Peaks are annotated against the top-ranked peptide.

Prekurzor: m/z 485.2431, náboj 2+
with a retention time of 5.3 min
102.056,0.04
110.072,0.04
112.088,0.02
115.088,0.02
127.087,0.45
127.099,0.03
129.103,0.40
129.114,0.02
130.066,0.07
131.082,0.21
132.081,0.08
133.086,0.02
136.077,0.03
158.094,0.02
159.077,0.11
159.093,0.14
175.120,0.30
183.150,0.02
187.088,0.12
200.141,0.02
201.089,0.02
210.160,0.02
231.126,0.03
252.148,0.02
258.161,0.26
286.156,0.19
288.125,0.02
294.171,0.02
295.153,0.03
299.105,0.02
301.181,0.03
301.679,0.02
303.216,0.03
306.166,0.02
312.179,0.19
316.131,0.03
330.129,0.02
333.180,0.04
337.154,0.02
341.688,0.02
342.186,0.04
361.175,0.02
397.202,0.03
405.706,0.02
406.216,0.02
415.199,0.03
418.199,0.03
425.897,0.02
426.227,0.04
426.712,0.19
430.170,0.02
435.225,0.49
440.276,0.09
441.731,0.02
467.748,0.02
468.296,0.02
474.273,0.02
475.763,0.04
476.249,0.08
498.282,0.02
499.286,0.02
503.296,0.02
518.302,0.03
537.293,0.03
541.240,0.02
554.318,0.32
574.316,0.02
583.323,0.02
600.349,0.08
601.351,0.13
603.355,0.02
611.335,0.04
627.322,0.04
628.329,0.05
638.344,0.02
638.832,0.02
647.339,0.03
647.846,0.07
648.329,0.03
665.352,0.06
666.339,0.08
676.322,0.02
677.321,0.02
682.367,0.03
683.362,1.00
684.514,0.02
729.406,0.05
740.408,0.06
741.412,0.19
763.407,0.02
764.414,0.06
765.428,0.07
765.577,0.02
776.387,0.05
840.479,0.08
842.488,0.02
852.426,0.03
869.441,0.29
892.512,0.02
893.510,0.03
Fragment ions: {"E immonium": 102.056, "H immonium": 110.072, "R-NH3 immonium": 112.088, "R immonium": 129.114, "a2": 131.082, "y1-NH3": 158.094, "b2": 159.077, "y1": 175.120, "b3": 288.125, "y5²⁺": 306.166, "y6-NH3²⁺": 333.180, "y6²⁺": 341.688, "y7-H2O²⁺": 397.202, "y7²⁺": 406.216, "y8²⁺": 441.731, "y4": 474.273, "prec-H2O²⁺": 476.249, "y5": 611.335, "y6-NH3": 665.352, "y6": 682.367}
Possible peptides: {"SAEAHEGLR": "probable, 90%"}
Error: +4.2 ppm
Share of listed intensity explained: 15%
Bonds covered: 6 of 8
Protein: Isoleucine--tRNA ligase (ileS, A0A8S0W560)
Protein positions: 873-881
Species: Acididesulfobacillus acetoxydans
Precursor neutral mass: 968.472 Da

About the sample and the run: Taxon: Acididesulfobacillus acetoxydans. Sample details: strain: DSM 29876; material: cells; medium: anoxic basal medium with glycerol and yeast extract; time: mid-exponential phase; treatment: sulfate as electron acceptor (20 mM sulfate). Cleaved with trypsin. The fragmentation method was HCD, and the measurements were made on Orbitrap Exploris 480.